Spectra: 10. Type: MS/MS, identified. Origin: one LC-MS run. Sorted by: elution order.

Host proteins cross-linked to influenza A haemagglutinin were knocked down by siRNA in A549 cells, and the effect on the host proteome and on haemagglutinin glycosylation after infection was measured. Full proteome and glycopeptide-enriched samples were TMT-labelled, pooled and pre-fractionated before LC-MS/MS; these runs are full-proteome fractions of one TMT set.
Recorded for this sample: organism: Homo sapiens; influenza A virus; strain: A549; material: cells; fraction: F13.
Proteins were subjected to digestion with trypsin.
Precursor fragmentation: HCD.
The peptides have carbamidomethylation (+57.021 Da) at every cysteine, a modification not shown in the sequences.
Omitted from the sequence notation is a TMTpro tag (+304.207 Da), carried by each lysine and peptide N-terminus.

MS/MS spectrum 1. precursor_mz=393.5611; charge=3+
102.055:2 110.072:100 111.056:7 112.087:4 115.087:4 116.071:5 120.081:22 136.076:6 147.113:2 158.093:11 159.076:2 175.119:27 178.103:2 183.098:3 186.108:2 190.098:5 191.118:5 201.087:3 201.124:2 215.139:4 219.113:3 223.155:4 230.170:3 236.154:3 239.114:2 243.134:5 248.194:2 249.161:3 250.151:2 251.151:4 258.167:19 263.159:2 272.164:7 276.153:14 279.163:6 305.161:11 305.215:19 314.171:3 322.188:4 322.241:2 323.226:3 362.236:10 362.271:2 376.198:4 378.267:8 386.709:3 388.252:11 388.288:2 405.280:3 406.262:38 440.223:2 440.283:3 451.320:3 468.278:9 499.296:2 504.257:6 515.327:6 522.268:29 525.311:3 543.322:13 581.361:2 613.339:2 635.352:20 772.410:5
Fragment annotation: 175.12: y1 +R; 322.19: y2 +F; 522.27: y4 +EA; 635.35: y5 +L; 772.41: y6 +H; 386.71: y6++; 406.26: b1 +T; 543.32: b2 +H; 272.16: b2++; 158.09: y1-NH3; 305.16: y2-NH3; 376.20: y3-NH3; 504.26: y4-H2O; 525.31: b2-H2O; 263.16: b2-H2O++; 378.27: a1; 515.33: a2; 191.12: internal AF-CO; 201.09: internal EA; 215.14: internal LE-CO; 219.11: internal AF; 223.16: internal HL-CO; 243.13: internal LE; 251.15: internal HL; 314.17: internal LEA; 102.06: imm(E); 110.07: imm(H); 112.09: imm(R-NH3); 120.08: imm(F); 305.22: whole tag
Likeliest peptide: THLEAFR with an M+1 precursor
Estimated confidence: very strong, 98%
Runners-up: none found

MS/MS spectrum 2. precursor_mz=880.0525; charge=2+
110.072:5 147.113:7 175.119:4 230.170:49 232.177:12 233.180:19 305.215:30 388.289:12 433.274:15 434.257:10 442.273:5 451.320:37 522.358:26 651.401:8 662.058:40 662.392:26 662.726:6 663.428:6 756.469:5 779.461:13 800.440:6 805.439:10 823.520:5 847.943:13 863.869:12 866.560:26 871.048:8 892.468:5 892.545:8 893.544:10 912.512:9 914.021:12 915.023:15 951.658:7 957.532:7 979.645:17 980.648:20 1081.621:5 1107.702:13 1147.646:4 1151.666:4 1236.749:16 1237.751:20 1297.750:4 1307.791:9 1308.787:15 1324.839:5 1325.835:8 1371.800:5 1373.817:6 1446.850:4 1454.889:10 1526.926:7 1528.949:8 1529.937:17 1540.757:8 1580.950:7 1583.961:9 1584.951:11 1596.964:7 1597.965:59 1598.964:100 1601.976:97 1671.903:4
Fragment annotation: 451.32: y1 +K; 522.36: y2 +A; 651.40: y3 +E; 779.46: y4 +Q; 892.55: y5 +I; 1324.84: y6 +K; 434.26: b1 +E; 866.56: b2 +K; 979.65: b3 +I; 1107.70: b4 +Q; 1236.75: b5 +E; 1307.79: b6 +A; 951.66: a3; 871.05: prec-NH3++; 305.22: whole tag; 893.54: y5 M+1; 980.65: b3 M+1; 1237.75: b5 M+1; 1308.79: b6 M+1; 1325.84: y6 M+1
Likeliest peptide: EKIQEAK with an M+1 precursor
Estimated confidence: very strong, 98%
Runners-up: none found

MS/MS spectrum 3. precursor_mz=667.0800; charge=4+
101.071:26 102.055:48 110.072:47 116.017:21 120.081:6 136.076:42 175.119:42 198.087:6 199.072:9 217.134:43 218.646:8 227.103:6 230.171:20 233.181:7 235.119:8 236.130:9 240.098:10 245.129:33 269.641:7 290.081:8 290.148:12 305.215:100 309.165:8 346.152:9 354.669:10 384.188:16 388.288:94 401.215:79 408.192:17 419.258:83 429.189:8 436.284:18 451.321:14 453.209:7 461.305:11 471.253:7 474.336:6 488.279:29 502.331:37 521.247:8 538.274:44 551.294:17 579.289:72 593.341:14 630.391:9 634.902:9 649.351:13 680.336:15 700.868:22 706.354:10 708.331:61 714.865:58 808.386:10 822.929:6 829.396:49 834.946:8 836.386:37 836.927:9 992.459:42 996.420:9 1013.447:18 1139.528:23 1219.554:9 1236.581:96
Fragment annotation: 175.12: y1 +R; 401.22: y3 +PE; 538.27: y4 +H; 269.64: y4++; 829.40: y6 +YQ; 992.46: y7 +Y; 1139.53: y8 +F; 1236.58: y9 +P; 834.95: y10++ +K; 419.26: b1 +N; 579.29: b2 +C; 708.33: b3 +E; 836.39: b4 +Q; 996.42: b5 +C; 714.87: b6++ +K; 836.93: b8++ +PF; 384.19: y3-NH3; 521.25: y4-NH3; 1219.55: y9-NH3; 706.35: b6-NH3++; 551.29: a2; 680.34: a3; 217.13: internal PF-CO; 227.10: internal PE; 235.12: internal HP; 245.13: internal PF; 290.08: internal CE; 408.19: internal PFY; 429.19: internal YQH; 593.34: internal CK; 101.07: imm(Q); 102.06: imm(E); 110.07: imm(H); 120.08: imm(F); 136.08: imm(Y); 305.22: whole tag
Likeliest peptide: NCEQCKPFYYQHPER with an M+1 precursor
Estimated confidence: very strong, 99%
Runners-up: none found

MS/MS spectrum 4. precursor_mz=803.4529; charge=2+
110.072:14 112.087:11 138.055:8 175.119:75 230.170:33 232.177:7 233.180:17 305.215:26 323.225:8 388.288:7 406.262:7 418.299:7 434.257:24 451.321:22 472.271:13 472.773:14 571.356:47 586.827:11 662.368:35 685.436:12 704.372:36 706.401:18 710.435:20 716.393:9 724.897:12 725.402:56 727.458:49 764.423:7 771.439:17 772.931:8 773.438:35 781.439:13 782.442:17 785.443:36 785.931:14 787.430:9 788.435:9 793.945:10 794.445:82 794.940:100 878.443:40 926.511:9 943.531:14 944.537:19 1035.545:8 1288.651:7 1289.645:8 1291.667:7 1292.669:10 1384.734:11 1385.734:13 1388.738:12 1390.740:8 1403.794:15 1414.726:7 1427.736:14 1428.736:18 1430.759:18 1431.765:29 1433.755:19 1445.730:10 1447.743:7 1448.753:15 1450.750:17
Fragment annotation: 175.12: y1 +R; 571.36: y5; 727.46: y6 +R; 943.53: y8 +TD; 472.27: y8++; 434.26: b1 +E; 662.37: b3 +LD; 878.44: b5 +TD; 710.44: y6-NH3; 926.51: y8-NH3; 406.26: a1; 793.95: prec-H2O++; 794.45: prec-NH3++; 112.09: imm(R-NH3); 305.22: whole tag; 472.77: y8++ M+1; 794.94: prec-NH3++ M+1; 944.54: y8 M+1
Likeliest peptide: ELDTDRPSLVR with an M+1 precursor
Estimated confidence: very strong, 99%
Runners-up: none found

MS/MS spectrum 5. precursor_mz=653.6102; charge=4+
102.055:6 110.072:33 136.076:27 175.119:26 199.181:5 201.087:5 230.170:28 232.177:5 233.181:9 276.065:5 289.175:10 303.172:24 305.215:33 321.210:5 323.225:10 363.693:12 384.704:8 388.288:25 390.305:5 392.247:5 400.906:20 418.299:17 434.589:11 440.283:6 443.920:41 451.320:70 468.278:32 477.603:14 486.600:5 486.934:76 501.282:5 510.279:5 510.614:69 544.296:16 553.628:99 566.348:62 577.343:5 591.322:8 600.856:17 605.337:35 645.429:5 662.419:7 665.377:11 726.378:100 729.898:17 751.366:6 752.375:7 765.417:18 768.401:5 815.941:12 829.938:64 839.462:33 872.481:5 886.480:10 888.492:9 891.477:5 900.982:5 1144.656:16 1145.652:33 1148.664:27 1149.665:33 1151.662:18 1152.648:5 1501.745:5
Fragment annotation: 451.32: y1 +K; 566.35: y2 +D; 726.38: y3 +C; 363.69: y3++; 839.46: y4 +I; 468.28: b1 +Y; 605.34: b2 +H; 303.17: b2++; 768.40: b3 +Y; 384.70: b3++; 600.86: b4++ +K; 400.91: b4+++; 665.38: b5++ +E; 443.92: b5+++; 729.90: b6++ +E; 486.93: b6+++; 765.42: b7++ +A; 510.61: b7+++; 829.94: b8++ +E; 553.63: b8+++; 886.48: b9++ +I; 591.32: b9+++; 440.28: a1; 577.34: a2; 201.09: internal EA; 276.07: internal CD; 102.06: imm(E); 110.07: imm(H); 136.08: imm(Y); 305.22: whole tag
Likeliest peptide: YHYKEEAEIICDK with an M+1 precursor
Estimated confidence: very strong, 99%
Runners-up: none found

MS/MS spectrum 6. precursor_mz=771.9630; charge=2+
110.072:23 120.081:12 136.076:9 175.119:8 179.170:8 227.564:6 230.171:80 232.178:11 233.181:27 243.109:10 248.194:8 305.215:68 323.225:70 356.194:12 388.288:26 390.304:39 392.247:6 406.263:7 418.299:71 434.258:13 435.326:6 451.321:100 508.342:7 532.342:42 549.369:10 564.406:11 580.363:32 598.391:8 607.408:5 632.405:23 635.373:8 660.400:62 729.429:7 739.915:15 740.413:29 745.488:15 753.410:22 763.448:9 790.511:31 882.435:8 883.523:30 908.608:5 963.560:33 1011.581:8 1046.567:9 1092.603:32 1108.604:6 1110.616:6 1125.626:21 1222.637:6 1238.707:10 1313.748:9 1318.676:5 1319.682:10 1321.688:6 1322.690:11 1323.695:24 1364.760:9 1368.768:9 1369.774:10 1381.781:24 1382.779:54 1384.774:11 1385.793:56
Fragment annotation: 451.32: y1 +K; 580.36: y2 +E; 883.52: y4 +LW[Trp->Kynurenin]; 1011.58: y5 +Q; 1125.63: y6 +N; 418.30: b1 +L; 532.34: b2 +N; 660.40: b3 +Q; 963.56: b5 +LW[Trp->Kynurenin]; 1092.60: b6 +E; 753.41: y3-NH3; 1108.60: y6-NH3; 390.30: a1; 632.41: a3; 763.45: prec-NH3++; 356.19: internal NQL; 305.22: whole tag
Likeliest peptide: LNQLW[Trp->Kynurenin]EK
Estimated confidence: strong, 90%
Runners-up: none found

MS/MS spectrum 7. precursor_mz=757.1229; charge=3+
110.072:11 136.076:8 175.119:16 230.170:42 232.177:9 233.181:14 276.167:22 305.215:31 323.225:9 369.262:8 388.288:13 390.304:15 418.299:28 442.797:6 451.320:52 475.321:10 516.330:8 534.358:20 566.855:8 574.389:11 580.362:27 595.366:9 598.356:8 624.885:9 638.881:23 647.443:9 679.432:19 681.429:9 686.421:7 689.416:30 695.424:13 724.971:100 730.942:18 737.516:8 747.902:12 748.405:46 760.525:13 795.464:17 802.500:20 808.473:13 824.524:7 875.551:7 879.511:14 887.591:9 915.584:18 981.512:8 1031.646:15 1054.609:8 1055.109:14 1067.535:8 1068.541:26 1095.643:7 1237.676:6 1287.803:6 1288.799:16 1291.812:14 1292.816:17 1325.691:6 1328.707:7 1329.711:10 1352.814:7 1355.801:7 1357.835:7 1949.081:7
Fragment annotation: 451.32: y1 +K; 580.36: y2 +E; 679.43: y3 +V; 808.47: y4 +E; 879.51: y5 +A; 737.52: b1 +K; 369.26: b1++; 442.80: b2++ +F; 1031.65: b3 +F; 516.33: b3++; 566.86: b4++ +T; 595.37: b5++ +G; 638.88: b6++ +S; 695.42: b7++ +L; 730.94: b8++ +A; 795.46: b9++ +E; 686.42: b7-H2O++; 305.22: whole tag
Likeliest peptide: KFFTGSLAEVEK with an M+1 precursor
Estimated confidence: very strong, 99%
Runners-up: none found

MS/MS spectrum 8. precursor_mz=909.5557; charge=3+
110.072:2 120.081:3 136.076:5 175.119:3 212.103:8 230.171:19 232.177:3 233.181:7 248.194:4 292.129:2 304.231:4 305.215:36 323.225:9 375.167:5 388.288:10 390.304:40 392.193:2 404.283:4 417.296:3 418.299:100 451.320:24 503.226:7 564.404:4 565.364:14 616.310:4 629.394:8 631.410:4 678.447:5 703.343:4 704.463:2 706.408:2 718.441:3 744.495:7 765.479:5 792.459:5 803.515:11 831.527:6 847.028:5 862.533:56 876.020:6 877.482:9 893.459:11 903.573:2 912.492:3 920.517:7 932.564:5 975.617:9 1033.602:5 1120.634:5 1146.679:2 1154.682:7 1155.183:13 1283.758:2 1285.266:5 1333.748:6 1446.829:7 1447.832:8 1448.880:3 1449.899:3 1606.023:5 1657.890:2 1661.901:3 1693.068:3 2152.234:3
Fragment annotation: 451.32: y1 +K; 565.36: y2 +N; 678.45: y3 +I; 765.48: y4 +S; 862.53: y5 +P; 975.62: y6 +L; 704.46: y7++ +K; 1606.02: y9 +PT; 803.52: y9++; 847.03: y10++ +S; 903.57: y11++ +L; 1154.68: y15++; 418.30: b1 +I; 629.39: b3 +PN; 792.46: b4 +Y; 920.52: b5 +Q; 1033.60: b6 +L; 1120.63: b7 +S; 876.02: b10++ +PTK; 932.56: b11++ +L; 390.30: a1; 212.10: internal PN; 292.13: internal YQ; 375.17: internal PNY; 503.23: internal PNYQ; 616.31: internal PNYQL; 631.41: internal PTK; 703.34: internal PNYQLS; 718.44: internal SPTK; 744.50: internal PTKL; 136.08: imm(Y); 305.22: whole tag; 1155.18: y15++ M+1
Likeliest peptide: IPNYQLSPTKLPSINK with an M+1 precursor
Estimated confidence: very strong, 99%
Runners-up: none found

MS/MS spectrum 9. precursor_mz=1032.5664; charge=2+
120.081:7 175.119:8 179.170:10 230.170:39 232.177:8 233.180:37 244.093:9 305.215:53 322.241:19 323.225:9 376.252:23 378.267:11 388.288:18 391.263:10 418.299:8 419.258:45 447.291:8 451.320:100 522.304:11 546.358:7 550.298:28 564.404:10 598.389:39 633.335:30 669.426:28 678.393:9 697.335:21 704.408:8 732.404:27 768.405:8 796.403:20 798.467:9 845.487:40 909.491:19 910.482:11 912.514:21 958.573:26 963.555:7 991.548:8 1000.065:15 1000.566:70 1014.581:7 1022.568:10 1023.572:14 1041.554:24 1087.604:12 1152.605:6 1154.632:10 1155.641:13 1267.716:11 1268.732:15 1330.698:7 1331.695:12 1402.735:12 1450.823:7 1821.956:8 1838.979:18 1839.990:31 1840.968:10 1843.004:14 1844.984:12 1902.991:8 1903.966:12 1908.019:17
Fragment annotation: 451.32: y1 +K; 598.39: y2 +F; 669.43: y3 +A; 798.47: y4 +E; 912.51: y5 +N; 1041.55: y6 +E; 1154.63: y7 +I; 1267.72: y8 +L; 419.26: b1 +N; 550.30: b2 +M; 697.34: b3 +M[Oxidation]; 796.40: b4 +V; 909.49: b5 +L; 1022.57: b6 +I; 633.34: b3-CH4SO; 732.40: b4-CH4SO; 845.49: b5-CH4SO; 958.57: b6-CH4SO; 1330.70: b9-CH4SO; 391.26: a1; 522.30: a2; 768.41: a4; 1000.07: prec-CH4SO++; 120.08: imm(F); 305.22: whole tag; 1000.57: prec-CH4SO++ M+1; 1023.57: b6 M+1; 1155.64: y7 M+1; 1331.70: b9-CH4SO M+1
Likeliest peptide: NMM[Oxidation]VLIENEAFK with an M+1 precursor
Estimated confidence: very strong, 98%
Runners-up: none found

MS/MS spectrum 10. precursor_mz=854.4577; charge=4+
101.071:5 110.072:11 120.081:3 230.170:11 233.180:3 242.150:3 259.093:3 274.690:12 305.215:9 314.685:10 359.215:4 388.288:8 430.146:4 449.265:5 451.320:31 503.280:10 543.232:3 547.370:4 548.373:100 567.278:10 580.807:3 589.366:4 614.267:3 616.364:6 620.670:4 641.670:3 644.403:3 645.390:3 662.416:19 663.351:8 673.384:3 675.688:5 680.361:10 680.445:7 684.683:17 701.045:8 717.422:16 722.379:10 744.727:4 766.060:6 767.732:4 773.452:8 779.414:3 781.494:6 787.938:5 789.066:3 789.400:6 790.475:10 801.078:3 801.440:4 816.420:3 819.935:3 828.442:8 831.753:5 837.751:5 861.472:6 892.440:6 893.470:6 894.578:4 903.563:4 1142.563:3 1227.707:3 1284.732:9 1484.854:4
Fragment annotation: 451.32: y1 +K; 548.37: y2 +P; 274.69: y2++; 662.42: y3 +N; 790.48: y4 +Q; 903.56: y5 +L; 567.28: b2 +M[Oxidation]D; 680.36: b3 +L; 892.44: b5 +PD; 819.94: b9++; 893.47: b10++ +F; 641.67: b11+++ +H; 684.68: b12+++ +E; 722.38: b13+++ +L; 766.06: b14+++ +M; 837.75: b16+++ +SQ; 644.40: y3-H2O; 645.39: y3-NH3; 773.45: y4-NH3; 673.38: y9-NH3++; 503.28: b2-CH4SO; 616.36: b3-CH4SO; 828.44: b5-CH4SO; 1142.56: b8-CH4SO; 242.15: internal QL; 101.07: imm(Q); 110.07: imm(H); 120.08: imm(F); 305.22: whole tag
Likeliest peptide: M[Oxidation]DLPDAQDKFHELMSQLQNPK with an M+1 precursor
Estimated confidence: very strong, 98%
Runners-up: none found